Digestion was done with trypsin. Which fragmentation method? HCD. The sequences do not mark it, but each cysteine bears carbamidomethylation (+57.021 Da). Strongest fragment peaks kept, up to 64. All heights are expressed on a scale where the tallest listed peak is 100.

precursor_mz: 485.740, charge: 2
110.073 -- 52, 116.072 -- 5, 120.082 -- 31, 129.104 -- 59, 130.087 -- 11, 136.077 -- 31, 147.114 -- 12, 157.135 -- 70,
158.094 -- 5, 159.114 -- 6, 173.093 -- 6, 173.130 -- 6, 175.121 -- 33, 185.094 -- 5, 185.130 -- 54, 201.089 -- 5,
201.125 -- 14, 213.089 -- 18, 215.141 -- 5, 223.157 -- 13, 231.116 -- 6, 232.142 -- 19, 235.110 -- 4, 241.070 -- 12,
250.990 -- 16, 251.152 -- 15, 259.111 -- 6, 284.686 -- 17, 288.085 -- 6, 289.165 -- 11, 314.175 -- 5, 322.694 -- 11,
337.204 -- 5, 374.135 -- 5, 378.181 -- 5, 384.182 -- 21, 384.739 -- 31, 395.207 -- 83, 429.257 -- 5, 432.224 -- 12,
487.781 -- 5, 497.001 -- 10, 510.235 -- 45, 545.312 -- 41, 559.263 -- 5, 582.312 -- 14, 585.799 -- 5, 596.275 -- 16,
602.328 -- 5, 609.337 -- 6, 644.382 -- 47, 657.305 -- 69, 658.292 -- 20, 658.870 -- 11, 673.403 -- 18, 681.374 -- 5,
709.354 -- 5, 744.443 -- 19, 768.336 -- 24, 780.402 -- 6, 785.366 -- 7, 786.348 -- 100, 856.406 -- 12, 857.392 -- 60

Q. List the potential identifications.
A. LAQ[+0.9840]FDYGR [99%]

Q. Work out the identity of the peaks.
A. y1 = 175.121, y2 = 232.142, y3 = 395.207, y4 = 510.235, y5 = 657.305, y6 = 786.348, y7 = 857.392, b2 = 185.130, b3 = 314.175, y1-17 = 158.094, y3-17 = 378.181, y6-18 = 768.336, a2 = 157.135, int(AQ[+0.9840]-28) = 173.093, int(AQ[+0.9840]) = 201.089, imm F = 120.082, imm Y = 136.077

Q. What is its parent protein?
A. ATPase family AAA domain-containing protein 3A (ATAD3A, Q9NVI7), residues 506 to 513; number of other genes with the same peptide: 2.

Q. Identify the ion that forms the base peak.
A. The ion observed at m/z 786.348 is y6. It represents the last 6 residues (QFDYGR), charge 1+.

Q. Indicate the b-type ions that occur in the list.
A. b2 and b3.

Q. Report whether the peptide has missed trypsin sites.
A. No missed sites.